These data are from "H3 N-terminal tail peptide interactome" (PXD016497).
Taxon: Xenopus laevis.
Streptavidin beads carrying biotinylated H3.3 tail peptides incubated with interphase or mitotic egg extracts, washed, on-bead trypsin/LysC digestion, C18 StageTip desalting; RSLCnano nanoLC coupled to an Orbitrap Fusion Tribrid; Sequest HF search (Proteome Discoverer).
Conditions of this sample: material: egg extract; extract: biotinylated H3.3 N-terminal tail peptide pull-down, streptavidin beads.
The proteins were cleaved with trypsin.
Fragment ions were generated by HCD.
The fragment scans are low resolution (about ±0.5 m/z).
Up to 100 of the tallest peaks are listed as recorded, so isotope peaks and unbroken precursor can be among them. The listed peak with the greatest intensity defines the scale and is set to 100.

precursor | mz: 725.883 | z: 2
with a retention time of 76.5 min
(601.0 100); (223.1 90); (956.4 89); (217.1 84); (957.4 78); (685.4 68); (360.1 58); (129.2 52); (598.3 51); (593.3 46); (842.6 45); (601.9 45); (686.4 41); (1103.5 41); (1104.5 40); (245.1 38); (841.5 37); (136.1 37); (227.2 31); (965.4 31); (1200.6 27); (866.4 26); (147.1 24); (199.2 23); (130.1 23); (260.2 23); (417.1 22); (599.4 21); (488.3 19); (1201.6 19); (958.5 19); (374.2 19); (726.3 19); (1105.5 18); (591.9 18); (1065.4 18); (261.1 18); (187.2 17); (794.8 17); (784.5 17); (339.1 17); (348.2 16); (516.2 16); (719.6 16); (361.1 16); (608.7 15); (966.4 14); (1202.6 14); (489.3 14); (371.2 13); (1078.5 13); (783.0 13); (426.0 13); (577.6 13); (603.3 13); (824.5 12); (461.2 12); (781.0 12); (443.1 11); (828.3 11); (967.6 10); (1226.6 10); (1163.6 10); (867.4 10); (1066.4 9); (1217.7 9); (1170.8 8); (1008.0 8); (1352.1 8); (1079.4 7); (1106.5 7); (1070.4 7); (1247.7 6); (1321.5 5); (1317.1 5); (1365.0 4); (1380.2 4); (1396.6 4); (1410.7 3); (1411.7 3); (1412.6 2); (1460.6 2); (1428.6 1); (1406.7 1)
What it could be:
1. SYPFDGVSPLQLK (99%)
PTMs: none | Theoretical neutral mass: 1449.7504 Da | Intensity explained: 36% | Cleavages seen: 9 of 12 | Neutral mass: 1449.751 Da | Residues the ladder does not order: S1-Y2, P9-Q11
Interpreted peaks: y11++ 601.0, a2 223.1, y9 956.4, y6 685.4, y5 598.3, y10 1103.5, y8 841.5, imm. Y 136.1, y11 1200.6, y1 147.1, y2 260.2, y5 M+1 599.4, y11 M+1 1201.6, y11-H2O++ 591.9, y7 784.5, b3 348.2, y3-NH3 371.2, a11 1163.6